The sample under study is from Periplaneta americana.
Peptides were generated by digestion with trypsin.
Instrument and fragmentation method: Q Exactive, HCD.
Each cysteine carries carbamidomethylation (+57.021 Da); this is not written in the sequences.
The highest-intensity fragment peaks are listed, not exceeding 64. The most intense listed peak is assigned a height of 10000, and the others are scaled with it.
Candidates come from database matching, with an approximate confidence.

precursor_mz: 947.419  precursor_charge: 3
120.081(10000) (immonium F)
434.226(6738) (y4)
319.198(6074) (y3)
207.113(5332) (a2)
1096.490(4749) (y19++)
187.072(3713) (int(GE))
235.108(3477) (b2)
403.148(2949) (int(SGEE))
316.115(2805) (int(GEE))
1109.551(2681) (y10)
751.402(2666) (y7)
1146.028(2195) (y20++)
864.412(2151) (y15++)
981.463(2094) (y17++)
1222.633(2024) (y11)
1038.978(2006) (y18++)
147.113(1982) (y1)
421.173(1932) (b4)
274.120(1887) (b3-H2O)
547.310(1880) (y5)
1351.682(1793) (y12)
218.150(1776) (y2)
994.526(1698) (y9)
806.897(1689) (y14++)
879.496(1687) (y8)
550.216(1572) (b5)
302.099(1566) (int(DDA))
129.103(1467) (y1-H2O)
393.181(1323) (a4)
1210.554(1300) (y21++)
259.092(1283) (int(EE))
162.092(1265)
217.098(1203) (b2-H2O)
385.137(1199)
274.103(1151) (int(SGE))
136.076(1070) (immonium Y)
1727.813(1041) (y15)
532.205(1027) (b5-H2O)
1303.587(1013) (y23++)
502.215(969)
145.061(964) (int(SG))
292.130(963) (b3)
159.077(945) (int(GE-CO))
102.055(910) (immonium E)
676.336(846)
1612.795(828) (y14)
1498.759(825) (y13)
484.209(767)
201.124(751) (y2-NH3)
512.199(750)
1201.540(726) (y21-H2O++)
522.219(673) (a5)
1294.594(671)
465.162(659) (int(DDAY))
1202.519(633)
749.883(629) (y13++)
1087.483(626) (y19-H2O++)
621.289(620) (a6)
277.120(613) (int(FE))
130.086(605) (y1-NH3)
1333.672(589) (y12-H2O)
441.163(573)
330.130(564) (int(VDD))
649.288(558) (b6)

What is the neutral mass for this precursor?
The value is 2839.235 Da, the product of (m/z − 1.00728) and 3.

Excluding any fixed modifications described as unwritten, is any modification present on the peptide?
Yes, report deamidation on N22.

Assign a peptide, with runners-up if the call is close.
FSGEEVDDAYDNFEIDDKGFIN(deam)TAK
Posterior probability: 99%
Other possibilities: none

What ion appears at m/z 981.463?
m/z 981.463 corresponds to y17++, i.e. the last 17 residues (AYDNFEIDDKGFINTAK), charge 2+.

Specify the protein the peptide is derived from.
Putative Per a 8 allergen variant (A0A2P0XIZ1), residues 164 to 188; number of other genes with the same peptide: 2.

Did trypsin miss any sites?
Missed sites: 1, after K18.